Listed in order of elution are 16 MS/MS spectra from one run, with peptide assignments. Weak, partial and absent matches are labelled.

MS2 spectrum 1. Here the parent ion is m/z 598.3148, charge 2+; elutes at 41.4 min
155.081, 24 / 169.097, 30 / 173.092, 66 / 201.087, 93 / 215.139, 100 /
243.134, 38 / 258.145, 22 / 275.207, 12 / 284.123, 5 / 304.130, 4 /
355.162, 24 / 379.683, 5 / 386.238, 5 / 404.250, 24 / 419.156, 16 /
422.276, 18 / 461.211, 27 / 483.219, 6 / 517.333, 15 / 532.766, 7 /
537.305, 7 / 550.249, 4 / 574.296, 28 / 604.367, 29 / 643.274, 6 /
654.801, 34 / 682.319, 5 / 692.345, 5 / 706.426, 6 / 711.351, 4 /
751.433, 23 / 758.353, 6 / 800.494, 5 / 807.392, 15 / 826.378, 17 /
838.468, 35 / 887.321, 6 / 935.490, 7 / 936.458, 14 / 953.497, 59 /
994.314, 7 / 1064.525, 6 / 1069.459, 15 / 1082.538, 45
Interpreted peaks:
  404.250 y3
  517.333 y4
  604.367 y5
  751.433 y6
  838.468 y7
  953.497 y8
  1082.538 y9
  243.134 b2
  258.145 y2-H2O
  386.238 y3-H2O
  935.490 y8-H2O
  936.458 y8-NH3
  1064.525 y9-H2O
  532.766 y9-H2O 2+
  215.139 a2
Sequences that fit: {"IEDSFSLKEK": "99%"}

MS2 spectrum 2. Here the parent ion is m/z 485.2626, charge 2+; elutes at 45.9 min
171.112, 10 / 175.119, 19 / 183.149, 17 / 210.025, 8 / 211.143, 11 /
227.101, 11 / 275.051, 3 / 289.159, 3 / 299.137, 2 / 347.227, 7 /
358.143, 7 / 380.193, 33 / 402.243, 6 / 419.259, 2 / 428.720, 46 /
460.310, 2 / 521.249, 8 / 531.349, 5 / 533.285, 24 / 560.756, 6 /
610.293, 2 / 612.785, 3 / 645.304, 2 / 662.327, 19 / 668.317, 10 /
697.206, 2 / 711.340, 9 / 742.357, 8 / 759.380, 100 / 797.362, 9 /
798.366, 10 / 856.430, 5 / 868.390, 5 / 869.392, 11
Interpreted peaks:
  175.119 y1
  289.159 y2
  402.243 y3
  533.285 y4
  662.327 y5
  759.380 y6
  380.193 y6 2+
  856.430 y7
  428.720 y7 2+
  211.143 b2
  645.304 y5-NH3
  742.357 y6-NH3
  183.149 a2
  227.101 internal PE
  358.143 internal PEM
Sequences that fit: {"IPPEMLNR": "99%"}

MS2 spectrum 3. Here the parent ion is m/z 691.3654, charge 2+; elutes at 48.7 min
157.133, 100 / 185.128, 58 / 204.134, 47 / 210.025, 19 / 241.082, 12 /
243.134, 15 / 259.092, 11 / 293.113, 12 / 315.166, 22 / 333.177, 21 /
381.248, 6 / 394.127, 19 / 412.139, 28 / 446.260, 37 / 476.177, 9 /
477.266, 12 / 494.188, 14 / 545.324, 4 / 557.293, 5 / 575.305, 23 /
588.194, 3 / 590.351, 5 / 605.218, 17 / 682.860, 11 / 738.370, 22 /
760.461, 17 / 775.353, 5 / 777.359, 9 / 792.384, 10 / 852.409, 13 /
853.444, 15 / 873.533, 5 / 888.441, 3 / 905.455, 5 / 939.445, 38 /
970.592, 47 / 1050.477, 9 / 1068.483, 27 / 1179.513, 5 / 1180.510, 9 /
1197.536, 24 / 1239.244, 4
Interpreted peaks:
  477.266 y5
  590.351 y6
  760.461 y8
  873.533 y9
  970.592 y10
  412.139 b3
  792.384 b7
  905.455 b8
  545.324 y11-H2O 2+
  394.127 b3-H2O
  775.353 b7-NH3
  888.441 b8-NH3
  682.860 precursor-NH3 2+
  381.248 internal PLGL
Sequences that fit: {"C[+57.0215]NHPLGLISGSVK": "90%"}

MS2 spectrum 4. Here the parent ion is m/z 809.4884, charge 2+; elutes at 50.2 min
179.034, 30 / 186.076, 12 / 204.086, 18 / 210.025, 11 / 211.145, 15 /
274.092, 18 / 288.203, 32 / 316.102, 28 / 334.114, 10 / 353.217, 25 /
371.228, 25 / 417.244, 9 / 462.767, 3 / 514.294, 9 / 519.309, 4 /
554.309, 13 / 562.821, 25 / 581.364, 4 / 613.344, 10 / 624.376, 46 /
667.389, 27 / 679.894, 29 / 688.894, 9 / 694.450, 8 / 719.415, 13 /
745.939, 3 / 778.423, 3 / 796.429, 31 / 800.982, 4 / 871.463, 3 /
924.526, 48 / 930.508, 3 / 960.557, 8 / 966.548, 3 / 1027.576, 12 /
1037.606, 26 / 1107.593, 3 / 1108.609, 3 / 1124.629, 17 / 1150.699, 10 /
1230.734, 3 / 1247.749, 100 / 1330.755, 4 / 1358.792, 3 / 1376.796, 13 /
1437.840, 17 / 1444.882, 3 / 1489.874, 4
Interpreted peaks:
  288.203 y2
  417.244 y3
  667.389 y5
  796.429 y6
  924.526 y7
  462.767 y7 2+
  1037.606 y8
  519.309 y8 2+
  1150.699 y9
  1247.749 y10
  624.376 y10 2+
  1376.796 y11
  688.894 y11 2+
  1489.874 y12
  371.228 b3
  581.364 b5
  694.450 b6
  778.423 y6-H2O
  1358.792 y11-H2O
  679.894 y11-H2O 2+
  353.217 b3-H2O
  800.982 precursor-NH3 2+
  211.145 internal PL
Sequences that fit: {"KLEPLIKEHIELR": "99%"}

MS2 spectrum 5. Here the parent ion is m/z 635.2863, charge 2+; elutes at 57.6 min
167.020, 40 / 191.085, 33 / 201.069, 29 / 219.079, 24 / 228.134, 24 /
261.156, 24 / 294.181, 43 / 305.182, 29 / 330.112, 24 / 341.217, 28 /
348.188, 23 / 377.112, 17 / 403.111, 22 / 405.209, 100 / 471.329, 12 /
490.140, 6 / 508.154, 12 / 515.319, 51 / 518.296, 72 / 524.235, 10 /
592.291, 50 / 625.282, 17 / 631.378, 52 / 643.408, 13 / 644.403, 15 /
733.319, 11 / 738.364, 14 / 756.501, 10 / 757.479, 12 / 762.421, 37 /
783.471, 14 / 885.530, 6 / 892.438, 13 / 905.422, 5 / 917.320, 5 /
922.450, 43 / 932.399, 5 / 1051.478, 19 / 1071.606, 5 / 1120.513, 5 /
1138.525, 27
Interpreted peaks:
  261.156 y2
  348.188 y3
  405.209 y4
  518.296 y5
  631.378 y6
  762.421 y7
  922.450 y8
  1138.525 y10
  219.079 b2
  508.154 b4
  905.422 y8-NH3
  1120.513 y10-H2O
  201.069 b2-H2O
  330.112 b3-H2O
  490.140 b4-H2O
  191.085 a2
  377.112 internal SEC[+57.0215]
Sequences that fit: {"MSEC[+57.0215]MLLGSNK": "99%"}

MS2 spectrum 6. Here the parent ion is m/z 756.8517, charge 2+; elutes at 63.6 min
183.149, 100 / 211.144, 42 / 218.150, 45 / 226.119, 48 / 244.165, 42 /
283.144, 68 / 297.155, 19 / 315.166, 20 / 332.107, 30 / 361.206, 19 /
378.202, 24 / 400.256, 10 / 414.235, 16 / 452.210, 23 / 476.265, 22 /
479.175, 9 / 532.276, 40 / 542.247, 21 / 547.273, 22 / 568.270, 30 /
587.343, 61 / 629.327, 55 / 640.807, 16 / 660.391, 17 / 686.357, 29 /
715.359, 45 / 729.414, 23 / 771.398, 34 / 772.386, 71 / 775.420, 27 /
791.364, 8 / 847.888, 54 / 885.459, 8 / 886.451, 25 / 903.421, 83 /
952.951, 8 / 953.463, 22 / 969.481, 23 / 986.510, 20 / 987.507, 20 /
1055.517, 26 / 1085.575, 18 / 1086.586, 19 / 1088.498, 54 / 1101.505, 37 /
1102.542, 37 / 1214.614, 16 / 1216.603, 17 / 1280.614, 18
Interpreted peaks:
  378.202 y3
  532.276 y5
  629.327 y6
  686.357 y7
  1280.614 y12
  640.807 y12 2+
Sequences that fit: {"MTPQMTHGPPGPYV": "90%"}

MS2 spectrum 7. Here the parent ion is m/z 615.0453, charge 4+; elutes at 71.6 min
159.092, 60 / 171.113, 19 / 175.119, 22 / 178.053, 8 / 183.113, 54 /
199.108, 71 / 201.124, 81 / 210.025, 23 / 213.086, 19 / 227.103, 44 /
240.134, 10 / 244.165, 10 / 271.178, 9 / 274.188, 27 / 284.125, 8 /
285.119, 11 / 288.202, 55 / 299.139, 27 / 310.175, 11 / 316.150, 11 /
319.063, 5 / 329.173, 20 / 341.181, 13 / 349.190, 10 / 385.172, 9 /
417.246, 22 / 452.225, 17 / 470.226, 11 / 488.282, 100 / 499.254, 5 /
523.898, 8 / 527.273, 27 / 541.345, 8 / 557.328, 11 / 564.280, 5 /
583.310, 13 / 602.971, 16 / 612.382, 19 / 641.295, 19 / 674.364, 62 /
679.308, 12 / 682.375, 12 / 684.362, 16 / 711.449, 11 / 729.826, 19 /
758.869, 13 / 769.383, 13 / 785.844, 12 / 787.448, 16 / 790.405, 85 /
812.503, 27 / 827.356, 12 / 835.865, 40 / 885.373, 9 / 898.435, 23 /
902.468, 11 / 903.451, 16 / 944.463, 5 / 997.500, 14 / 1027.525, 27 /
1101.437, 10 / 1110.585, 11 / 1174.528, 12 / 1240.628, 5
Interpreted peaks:
  175.119 y1
  288.202 y2
  417.246 y3
  488.282 y4
  674.364 y5
  787.448 y6
  902.468 y7
  199.108 b2
  385.172 b4
  564.280 b11 2+
  729.826 b14 2+
  835.865 b16 2+
  271.178 y2-NH3
  329.173 y5-NH3 2+
  827.356 b16-NH3 2+
  171.113 a2
  284.125 internal PAD
  159.092 immonium W
Sequences that fit: {"TPADGKTDGQRDSEPDLWAELR": "99%"}

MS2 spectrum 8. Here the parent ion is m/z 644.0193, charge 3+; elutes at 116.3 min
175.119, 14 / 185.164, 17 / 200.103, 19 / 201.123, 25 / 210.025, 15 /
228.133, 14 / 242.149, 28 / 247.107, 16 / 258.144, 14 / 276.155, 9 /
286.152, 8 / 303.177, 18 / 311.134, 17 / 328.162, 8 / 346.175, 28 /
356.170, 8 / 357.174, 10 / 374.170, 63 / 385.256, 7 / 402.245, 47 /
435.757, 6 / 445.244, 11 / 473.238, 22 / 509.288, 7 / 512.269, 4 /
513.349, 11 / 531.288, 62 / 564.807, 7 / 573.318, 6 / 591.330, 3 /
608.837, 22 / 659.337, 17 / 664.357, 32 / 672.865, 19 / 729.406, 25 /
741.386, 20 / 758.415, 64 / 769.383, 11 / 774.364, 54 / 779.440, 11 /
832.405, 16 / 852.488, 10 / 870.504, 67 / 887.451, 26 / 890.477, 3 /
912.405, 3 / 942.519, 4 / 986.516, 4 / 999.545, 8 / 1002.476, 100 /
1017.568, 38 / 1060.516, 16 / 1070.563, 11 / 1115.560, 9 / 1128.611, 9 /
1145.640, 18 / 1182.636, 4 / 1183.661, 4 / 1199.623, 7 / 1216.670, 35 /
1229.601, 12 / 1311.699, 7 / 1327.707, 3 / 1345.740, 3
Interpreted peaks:
  276.155 y2
  870.504 y7
  435.757 y7 2+
  1017.568 y8
  509.288 y8 2+
  1145.640 y9
  573.318 y9 2+
  1216.670 y10
  608.837 y10 2+
  672.865 y11 2+
  729.406 y12 2+
  374.170 b3
  473.238 b4
  258.144 y2-H2O
  852.488 y7-H2O
  1128.611 y9-NH3
  564.807 y9-NH3 2+
  1327.707 y11-NH3
  664.357 y11-NH3 2+
  247.107 a2
  346.175 a3
  445.244 a4
  328.162 internal QAQ
Sequences that fit: {"[-17.0265]-QYVVLQAQFPDRLLEK": "99%"}

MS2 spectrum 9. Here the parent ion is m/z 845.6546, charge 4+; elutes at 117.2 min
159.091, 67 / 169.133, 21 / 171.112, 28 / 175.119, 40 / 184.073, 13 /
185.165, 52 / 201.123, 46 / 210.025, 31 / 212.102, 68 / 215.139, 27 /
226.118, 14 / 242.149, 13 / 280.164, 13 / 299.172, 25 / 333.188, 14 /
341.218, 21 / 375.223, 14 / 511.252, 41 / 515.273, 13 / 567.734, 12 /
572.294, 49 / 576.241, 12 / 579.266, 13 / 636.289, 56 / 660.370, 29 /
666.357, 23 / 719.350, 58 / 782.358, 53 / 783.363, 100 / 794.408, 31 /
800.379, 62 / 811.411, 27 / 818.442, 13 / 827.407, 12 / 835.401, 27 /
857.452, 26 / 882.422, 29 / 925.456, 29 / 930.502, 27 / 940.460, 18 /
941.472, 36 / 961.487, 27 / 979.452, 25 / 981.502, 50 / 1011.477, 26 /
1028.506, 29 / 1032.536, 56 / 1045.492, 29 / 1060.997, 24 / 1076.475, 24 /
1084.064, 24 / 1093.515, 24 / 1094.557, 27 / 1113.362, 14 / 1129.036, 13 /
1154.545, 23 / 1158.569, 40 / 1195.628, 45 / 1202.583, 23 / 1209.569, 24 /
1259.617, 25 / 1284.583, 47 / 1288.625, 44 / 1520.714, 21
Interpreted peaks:
  175.119 y1
  579.266 y4
  636.289 y5
  783.363 y6
  882.422 y7
  1045.492 y8
  1158.569 y9
  1259.617 y10
  341.218 b3
  800.379 b8
  1011.477 b10
  1060.997 b20 2+
  515.273 y4-CH4SO
  572.294 y5-CH4SO
  1195.628 y10-CH4SO
  782.358 b8-H2O
  185.165 a2
  299.172 internal NIA
  511.252 internal PNIAD
  159.091 immonium W
Sequences that fit: {"VLQEGDSAPNIADLSTEENHTLYVFGWM[+15.9949]AR": "90%"}

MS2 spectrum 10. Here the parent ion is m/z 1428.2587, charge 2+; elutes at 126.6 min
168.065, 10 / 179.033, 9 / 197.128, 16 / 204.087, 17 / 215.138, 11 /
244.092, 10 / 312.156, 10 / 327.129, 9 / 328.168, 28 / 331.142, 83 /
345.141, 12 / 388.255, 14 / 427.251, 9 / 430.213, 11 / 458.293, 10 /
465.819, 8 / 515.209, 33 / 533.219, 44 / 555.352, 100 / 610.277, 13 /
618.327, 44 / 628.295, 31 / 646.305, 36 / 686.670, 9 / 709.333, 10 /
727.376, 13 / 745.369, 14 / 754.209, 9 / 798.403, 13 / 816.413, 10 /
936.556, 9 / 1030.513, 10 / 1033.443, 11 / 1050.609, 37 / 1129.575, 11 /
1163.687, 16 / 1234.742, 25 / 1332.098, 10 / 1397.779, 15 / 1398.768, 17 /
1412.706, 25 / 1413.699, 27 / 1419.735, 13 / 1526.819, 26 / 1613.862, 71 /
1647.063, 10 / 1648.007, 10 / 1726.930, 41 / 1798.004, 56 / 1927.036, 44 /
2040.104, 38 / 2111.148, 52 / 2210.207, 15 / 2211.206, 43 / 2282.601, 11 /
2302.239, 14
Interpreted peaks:
  458.293 y4
  555.352 y5
  936.556 y8
  1050.609 y9
  1163.687 y10
  1234.742 y11
  1397.779 y12
  1526.819 y13
  1613.862 y14
  1726.930 y15
  1798.004 y16
  1927.036 y17
  2040.104 y18
  2111.148 y19
  2210.207 y20
  533.219 b5
  646.305 b6
  745.369 b7
  816.413 b8
  1129.575 b11
  515.209 b5-H2O
  628.295 b6-H2O
  727.376 b7-H2O
  798.403 b8-H2O
  1419.735 precursor-NH3 2+
  197.128 internal TI-H2O
  215.138 internal TI
  244.092 internal QD
  327.129 internal TQD-H2O
  345.141 internal TQD
  427.251 internal LEAL
Sequences that fit: {"STQDTIVALEALSEYALNRPQPPITK": "99%"}

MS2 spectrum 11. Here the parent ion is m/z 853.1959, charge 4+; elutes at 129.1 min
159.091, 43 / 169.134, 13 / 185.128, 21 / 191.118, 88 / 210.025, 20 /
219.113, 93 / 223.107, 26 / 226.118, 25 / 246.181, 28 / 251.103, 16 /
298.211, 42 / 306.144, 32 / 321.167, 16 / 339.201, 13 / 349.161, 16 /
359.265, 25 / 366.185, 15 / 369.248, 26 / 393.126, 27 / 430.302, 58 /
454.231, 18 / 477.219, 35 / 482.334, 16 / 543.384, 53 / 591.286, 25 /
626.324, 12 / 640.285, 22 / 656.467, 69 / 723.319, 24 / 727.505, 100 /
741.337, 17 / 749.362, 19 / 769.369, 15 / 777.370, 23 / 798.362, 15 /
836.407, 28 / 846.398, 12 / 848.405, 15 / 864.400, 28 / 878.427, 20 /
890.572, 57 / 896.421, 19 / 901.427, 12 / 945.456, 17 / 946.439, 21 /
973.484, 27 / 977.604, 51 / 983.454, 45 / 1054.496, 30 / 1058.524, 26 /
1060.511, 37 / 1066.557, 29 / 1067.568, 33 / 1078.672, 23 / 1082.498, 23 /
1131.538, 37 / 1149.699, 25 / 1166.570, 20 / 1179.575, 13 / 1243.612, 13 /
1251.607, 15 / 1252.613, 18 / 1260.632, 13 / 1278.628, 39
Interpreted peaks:
  246.181 y2
  359.265 y3
  430.302 y4
  543.384 y5
  656.467 y6
  727.505 y7
  890.572 y8
  977.604 y9
  1149.699 y11
  1066.557 y20 2+
  219.113 b2
  306.144 b3
  896.421 b8
  1082.498 b9
  1179.575 b10
  1278.628 b11
  1166.570 b21 2+
  626.324 b6-H2O
  878.427 b8-H2O
  1260.632 b11-H2O
  1251.607 b23-H2O 2+
  191.118 a2
  185.128 internal AL
  223.107 internal SY-CO
  226.118 internal PQ
  251.103 internal SY
  298.211 internal ALL
  339.201 internal PQL
  349.161 internal PGGH
  369.248 internal ALLA
  454.231 internal PQLD
  477.219 internal PGGHQ
  591.286 internal PQLDH
  640.285 internal PGGHQY
  777.370 internal PQLDHW
  159.091 immonium W
Sequences that fit: {"FASPQLDHWPVPGGHQYTLEATSYALLALVK": "99%"}

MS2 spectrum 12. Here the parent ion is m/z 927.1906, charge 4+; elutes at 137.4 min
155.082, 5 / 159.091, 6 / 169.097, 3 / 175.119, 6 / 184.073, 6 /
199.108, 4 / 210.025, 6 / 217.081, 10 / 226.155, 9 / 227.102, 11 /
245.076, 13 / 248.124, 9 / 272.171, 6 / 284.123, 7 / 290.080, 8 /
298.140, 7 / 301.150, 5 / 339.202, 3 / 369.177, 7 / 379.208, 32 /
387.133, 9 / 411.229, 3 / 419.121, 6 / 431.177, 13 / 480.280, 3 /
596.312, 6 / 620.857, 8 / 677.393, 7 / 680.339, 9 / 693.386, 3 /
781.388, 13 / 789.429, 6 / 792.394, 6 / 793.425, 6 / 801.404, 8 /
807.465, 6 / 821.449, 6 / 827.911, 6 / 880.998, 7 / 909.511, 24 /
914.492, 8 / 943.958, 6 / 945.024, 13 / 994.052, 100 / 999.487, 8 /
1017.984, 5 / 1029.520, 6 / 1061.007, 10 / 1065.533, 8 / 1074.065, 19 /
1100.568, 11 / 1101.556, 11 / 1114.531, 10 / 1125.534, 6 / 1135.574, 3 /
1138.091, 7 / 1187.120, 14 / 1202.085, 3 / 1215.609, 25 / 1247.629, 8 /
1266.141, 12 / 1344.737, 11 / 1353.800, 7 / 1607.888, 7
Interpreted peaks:
  175.119 y1
  379.208 y3
  680.339 y6
  793.425 y7
  1344.737 y12
  807.465 y14 2+
  880.998 y15 2+
  909.511 y16 2+
  945.024 y17 2+
  1138.091 y20 2+
  159.091 immonium W
Sequences that fit: {"WVDDEC[+57.0215]EEITGPEC[+57.0215]PAGFIRPPLIMLSVDGFR": "90%"}

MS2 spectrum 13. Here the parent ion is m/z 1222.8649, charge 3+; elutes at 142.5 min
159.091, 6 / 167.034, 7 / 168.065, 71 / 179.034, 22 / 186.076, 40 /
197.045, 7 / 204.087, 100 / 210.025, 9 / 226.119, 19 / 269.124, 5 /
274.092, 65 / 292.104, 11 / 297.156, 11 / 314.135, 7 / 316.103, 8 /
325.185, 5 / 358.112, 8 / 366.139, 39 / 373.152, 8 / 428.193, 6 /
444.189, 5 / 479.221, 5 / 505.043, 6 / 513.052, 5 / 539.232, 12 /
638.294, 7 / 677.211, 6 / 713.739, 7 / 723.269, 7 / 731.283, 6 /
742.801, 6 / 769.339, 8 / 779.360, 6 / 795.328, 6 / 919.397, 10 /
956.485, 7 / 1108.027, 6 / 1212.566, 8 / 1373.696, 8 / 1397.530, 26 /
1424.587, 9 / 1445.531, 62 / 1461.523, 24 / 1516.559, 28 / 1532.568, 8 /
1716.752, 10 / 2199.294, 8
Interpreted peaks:
  539.232 y4
  638.294 y5
  769.339 y6
  1445.531 y12
  723.269 y12 2+
  1516.559 y13
  428.193 b4
  919.397 b8
  1424.587 b13
Sequences that fit: {"MPQASFQEMAGM[+15.9949]VDKIVATVAPC[+57.0215]C[+57.0215]SGDMVTC[+57.0215]MK": "30%", "MPQASFQEM[+15.9949]AGMVDKIVATVAPC[+57.0215]C[+57.0215]SGDMVTC[+57.0215]MK": "30%", "M[+15.9949]PQASFQEMAGMVDKIVATVAPC[+57.0215]C[+57.0215]SGDMVTC[+57.0215]MK": "25%"}
These differ only in where the modification sits.

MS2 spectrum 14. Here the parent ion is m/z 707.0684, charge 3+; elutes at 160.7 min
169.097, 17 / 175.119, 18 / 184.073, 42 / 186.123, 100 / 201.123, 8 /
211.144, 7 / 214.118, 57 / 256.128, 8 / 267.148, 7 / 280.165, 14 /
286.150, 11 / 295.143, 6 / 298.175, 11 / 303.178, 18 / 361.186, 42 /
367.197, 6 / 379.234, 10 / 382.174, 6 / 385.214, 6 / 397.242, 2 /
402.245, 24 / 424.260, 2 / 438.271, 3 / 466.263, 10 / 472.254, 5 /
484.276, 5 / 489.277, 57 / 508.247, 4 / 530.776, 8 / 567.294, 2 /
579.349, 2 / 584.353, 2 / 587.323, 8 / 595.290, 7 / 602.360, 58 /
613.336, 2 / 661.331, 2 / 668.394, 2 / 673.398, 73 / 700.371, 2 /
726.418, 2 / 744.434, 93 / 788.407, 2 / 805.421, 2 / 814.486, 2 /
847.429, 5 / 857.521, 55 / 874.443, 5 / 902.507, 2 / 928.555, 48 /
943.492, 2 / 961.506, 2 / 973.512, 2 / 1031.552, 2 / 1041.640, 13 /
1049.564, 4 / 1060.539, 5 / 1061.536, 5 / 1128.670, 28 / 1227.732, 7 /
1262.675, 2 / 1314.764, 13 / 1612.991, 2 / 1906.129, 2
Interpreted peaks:
  175.119 y1
  303.178 y3
  402.245 y4
  489.277 y5
  602.360 y6
  673.398 y7
  744.434 y8
  857.521 y9
  928.555 y10
  1041.640 y11
  1128.670 y12
  1227.732 y13
  1314.764 y14
  214.118 b2
  361.186 b3
  595.290 b5
  805.421 b7
  1262.675 b12
  286.150 y3-NH3
  385.214 y4-NH3
  472.254 y5-NH3
  584.353 y6-H2O
  726.418 y8-H2O
  874.443 b8-H2O
  973.512 b9-H2O
  1060.539 b10-H2O
  1061.536 b10-NH3
  186.123 a2
  567.294 a5
  201.123 internal LS
  211.144 internal PL
  267.148 internal FF-CO
  280.165 internal SPL-H2O
  295.143 internal FF
  298.175 internal SPL
  382.174 internal FFS
  397.242 internal PLSV
  484.276 internal PLSVS
Sequences that fit: {"NVFFSPLSVSLALAALSVGAR": "99%"}

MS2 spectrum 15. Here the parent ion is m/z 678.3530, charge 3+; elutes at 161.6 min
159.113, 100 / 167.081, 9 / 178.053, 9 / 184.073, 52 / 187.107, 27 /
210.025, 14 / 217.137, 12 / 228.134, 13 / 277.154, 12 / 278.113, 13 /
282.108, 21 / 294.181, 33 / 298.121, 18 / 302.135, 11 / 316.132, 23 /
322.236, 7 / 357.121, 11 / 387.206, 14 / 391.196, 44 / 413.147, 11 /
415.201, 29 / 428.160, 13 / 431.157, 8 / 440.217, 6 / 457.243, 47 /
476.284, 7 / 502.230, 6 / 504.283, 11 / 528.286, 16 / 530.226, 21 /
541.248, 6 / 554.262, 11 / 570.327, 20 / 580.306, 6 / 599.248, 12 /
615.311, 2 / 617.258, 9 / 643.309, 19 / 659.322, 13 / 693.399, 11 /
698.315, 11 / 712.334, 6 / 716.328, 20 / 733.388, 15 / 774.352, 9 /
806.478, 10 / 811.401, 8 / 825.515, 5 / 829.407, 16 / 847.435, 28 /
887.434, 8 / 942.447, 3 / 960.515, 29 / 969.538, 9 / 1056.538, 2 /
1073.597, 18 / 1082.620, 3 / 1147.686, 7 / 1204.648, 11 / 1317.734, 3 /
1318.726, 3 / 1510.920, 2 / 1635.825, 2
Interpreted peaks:
  294.181 y2
  457.243 y3
  570.327 y4
  733.388 y5
  847.435 y6
  960.515 y7
  1073.597 y8
  1204.648 y9
  1317.734 y10
  187.107 b2
  302.135 b3
  617.258 b6
  716.328 b7
  829.407 b8
  277.154 y2-NH3
  440.217 y3-NH3
  599.248 b6-H2O
  698.315 b7-H2O
  811.401 b8-H2O
  942.447 b9-H2O
  159.113 a2
  228.134 internal LN
  278.113 internal NY
  298.121 internal PSM-H2O
  316.132 internal PSM
  391.196 internal LNY
  415.201 internal PSMV
  431.157 internal DPSM
  504.283 internal LLNY
  528.286 internal PSMVL
  554.262 internal NYLY
  659.322 internal PSMVLM
Sequences that fit: {"SVDPSMVLMLLNYLYFK": "99%"}

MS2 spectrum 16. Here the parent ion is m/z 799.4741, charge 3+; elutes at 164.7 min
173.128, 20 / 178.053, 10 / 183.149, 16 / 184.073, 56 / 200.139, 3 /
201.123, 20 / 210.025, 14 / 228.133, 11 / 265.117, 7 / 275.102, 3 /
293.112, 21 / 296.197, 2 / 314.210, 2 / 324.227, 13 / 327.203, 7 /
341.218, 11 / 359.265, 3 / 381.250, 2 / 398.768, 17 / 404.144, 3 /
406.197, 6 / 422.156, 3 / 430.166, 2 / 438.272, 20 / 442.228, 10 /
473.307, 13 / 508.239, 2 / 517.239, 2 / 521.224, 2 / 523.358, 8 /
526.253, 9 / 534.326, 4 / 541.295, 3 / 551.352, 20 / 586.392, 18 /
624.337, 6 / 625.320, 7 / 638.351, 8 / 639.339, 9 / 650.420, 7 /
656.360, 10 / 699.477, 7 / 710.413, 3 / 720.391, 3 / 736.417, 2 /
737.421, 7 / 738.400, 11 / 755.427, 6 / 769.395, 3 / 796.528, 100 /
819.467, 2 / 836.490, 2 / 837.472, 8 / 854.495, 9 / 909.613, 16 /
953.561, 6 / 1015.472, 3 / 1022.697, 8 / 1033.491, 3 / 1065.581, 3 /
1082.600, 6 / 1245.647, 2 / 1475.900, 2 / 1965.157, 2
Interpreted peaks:
  359.265 y3
  473.307 y4
  586.392 y5
  699.477 y6
  796.528 y7
  398.768 y7 2+
  909.613 y8
  1022.697 y9
  201.123 b2
  314.210 b3
  656.360 b6
  755.427 b7
  854.495 b8
  953.561 b9
  1082.600 b10
  296.197 b3-H2O
  526.253 b5-NH3
  638.351 b6-H2O
  639.339 b6-NH3
  737.421 b7-H2O
  738.400 b7-NH3
  836.490 b8-H2O
  837.472 b8-NH3
  1065.581 b10-NH3
  173.128 a2
  200.139 internal NL-CO
  228.133 internal NL
  265.117 internal EY-CO
  275.102 internal EY-H2O
  293.112 internal EY
  324.227 internal LLP
  327.203 internal NLV
  341.218 internal IIN
  404.144 internal EYE-H2O
  406.197 internal YEL
  422.156 internal EYE
  438.272 internal PIIN
  442.228 internal DNLV
  521.224 internal VEYE
  551.352 internal PIINL
  650.420 internal PIINLV
Sequences that fit: {"SLIDNLVVVEYELLPIINLVK": "99%"}

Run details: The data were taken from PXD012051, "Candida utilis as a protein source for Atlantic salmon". Species: Salmo salar. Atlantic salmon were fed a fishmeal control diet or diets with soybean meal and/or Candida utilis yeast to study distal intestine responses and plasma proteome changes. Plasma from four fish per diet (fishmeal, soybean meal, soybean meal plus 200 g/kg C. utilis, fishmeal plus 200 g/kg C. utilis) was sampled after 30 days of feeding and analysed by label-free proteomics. Sample details: material: blood plasma. Proteins were cut into peptides with trypsin. The peptides were measured on Q Exactive.